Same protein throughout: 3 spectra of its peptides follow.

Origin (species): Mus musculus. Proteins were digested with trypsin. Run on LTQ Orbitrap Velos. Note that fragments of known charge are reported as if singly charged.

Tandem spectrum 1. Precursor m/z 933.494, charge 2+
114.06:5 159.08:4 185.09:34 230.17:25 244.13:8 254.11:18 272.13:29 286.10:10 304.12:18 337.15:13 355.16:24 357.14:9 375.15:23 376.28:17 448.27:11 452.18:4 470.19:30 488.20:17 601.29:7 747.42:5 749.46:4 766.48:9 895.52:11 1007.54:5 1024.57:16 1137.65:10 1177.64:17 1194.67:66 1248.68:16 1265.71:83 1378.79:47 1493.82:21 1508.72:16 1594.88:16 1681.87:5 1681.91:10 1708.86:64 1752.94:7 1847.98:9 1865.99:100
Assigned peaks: y1 +K[TMT6plex] = 376.28, y4 +SFR = 766.48, y5 +E = 895.52, y6 +E = 1024.57, y7 +L = 1137.65, y8 +G = 1194.67, y9 +A = 1265.71, y10 +I = 1378.79, y11 +D = 1493.82, y11^2 = 747.42, y12 +T = 1594.88, y13 +S = 1681.91, y14 +A = 1752.94, b1 +[Acetyl]-A = 114.06, b2 +A = 185.09, b3 +S = 272.13, b5 +TD = 488.20, b6 +I = 601.29, y4-17 = 749.46, y6-17 = 1007.54, y8-17 = 1177.64, y9-17 = 1248.68, b3-18 = 254.11, b4-18 = 355.16, b5-18 = 470.19, a3 = 244.13, p = 1865.99, internal-AS = 159.08, internal-STD-18 = 286.10, internal-STD = 304.12, internal-ASTD = 375.15, intact tag = 230.17
Putative IDs:
  [Acetyl]-AASTDIAGLEESFRK[TMT6plex] (confidence 99%)

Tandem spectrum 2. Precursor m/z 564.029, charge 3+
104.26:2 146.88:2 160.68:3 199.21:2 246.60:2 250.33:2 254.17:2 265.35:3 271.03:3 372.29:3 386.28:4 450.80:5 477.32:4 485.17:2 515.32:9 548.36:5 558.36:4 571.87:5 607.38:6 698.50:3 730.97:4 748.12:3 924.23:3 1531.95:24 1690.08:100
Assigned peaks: y2 +TK[TMT6plex] = 477.32, y3 +A = 548.36, b3^2 +[TMT6plex]-K[TMT6plex]AL = 386.28, b4^2 +E = 450.80, b5^2 +E = 515.32, b6^2 +L = 571.87, b7^2 +A = 607.38, p-17^3 = 558.36, p = 1690.08
Putative IDs:
  [TMT6plex]-K[TMT6plex]ALEELATK[TMT6plex] (confidence 99%)

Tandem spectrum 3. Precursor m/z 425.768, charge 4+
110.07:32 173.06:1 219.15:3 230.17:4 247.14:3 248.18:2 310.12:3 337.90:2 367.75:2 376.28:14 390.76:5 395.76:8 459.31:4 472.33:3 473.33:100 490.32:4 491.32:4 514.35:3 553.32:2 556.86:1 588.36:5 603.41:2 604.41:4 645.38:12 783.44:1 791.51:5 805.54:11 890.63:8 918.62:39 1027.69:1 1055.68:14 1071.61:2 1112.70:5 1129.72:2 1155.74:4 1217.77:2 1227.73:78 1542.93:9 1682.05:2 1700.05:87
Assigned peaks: y1 +K[TMT6plex] = 376.28, y2 +P = 473.33, y3 +D = 588.36, y4 +G = 645.38, b2^2 +[TMT6plex]-K[TMT6plex]F = 367.75, b3 +A = 805.54, b4 +I = 918.62, b5 +H = 1055.68, b6 +G = 1112.70, b6^2 = 556.86, b7 +D = 1227.73, a4 = 890.63, a5 = 1027.69, p = 1700.05, internal-GD = 173.06, internal-HGD = 310.12, Imm-H = 110.07, intact tag = 230.17
Putative IDs:
  [TMT6plex]-K[TMT6plex]FAIHGDPK[TMT6plex] (confidence 99%)

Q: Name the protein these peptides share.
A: Tubulin polymerization-promoting protein family member 3 (Tppp3, Q9CRB6).

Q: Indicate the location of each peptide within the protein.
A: AASTDIAGLEESFRK (2-16), KFAIHGDPK (16-24), KALEELATK (77-85).

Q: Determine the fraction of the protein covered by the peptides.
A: The peptides cover 32 of the 176 residues, i.e. 18%.